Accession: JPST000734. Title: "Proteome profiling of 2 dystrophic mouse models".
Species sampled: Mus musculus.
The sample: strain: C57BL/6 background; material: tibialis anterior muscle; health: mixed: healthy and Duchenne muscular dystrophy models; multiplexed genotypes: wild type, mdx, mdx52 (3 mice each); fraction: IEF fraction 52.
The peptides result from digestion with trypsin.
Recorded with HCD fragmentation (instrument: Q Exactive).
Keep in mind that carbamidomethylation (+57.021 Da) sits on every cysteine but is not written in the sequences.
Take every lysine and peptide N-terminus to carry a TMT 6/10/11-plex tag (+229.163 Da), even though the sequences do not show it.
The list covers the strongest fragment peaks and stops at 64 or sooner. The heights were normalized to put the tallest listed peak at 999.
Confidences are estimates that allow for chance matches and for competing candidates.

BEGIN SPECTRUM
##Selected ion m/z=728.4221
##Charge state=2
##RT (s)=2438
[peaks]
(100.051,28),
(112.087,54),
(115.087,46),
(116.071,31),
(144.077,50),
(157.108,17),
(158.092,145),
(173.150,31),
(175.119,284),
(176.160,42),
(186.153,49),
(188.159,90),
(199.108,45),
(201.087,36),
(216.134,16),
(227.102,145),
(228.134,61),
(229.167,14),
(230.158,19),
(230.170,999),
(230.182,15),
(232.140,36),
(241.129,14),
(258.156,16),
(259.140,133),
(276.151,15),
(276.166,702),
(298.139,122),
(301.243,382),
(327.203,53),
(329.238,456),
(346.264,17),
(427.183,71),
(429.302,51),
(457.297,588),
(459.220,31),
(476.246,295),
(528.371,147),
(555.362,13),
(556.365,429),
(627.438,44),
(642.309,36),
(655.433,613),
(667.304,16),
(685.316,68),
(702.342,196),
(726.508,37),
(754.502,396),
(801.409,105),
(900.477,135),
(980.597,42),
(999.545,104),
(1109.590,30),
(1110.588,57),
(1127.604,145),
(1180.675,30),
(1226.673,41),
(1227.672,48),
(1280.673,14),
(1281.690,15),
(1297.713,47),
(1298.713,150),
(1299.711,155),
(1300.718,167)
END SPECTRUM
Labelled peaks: 175.119 y1 +R, 276.166 y2 +T, 476.246 y4 +AE, 702.342 y6 +PE, 801.409 y7 +V, 900.477 y8 +V, 999.545 y9 +V, 1127.604 y10 +Q, 329.238 b1 +V, 457.297 b2 +Q, 556.365 b3 +V, 655.433 b4 +V, 754.502 b5 +V, 980.597 b7 +PE, 1180.675 b9 +AE, 157.108 y1-H2O, 158.092 y1-NH3, 258.156 y2-H2O, 259.140 y2-NH3, 459.220 y4-NH3, 685.316 y6-NH3, 1109.590 y10-H2O, 1110.588 y10-NH3, 301.243 a1, 429.302 a2, 528.371 a3, 627.438 a4, 726.508 a5, 199.108 int PE-CO, 201.087 int EA, 227.102 int PE, 228.134 int QV, 298.139 int PEA, 327.203 int QVV, 427.183 int PEAE, 112.087 immonium R-NH3, 230.170 tag ion
Matches:
#1 VQVVVPEAETR, 99%
Modified residues: only the fixed ones | Formula: C61[13C]4H111N16[15N]O20 | Monoisotopic mass: 1454.8296 Da | Error: +0.0 ppm | Backbone bonds with an ion: 8 of 10 | Protein match: BOS complex subunit NOMO1 (Nomo1, Q6GQT9) | Position in protein: 456-466 | Taxon: Mus musculus | Order not shown by the fragments: P6-E7, A8-E9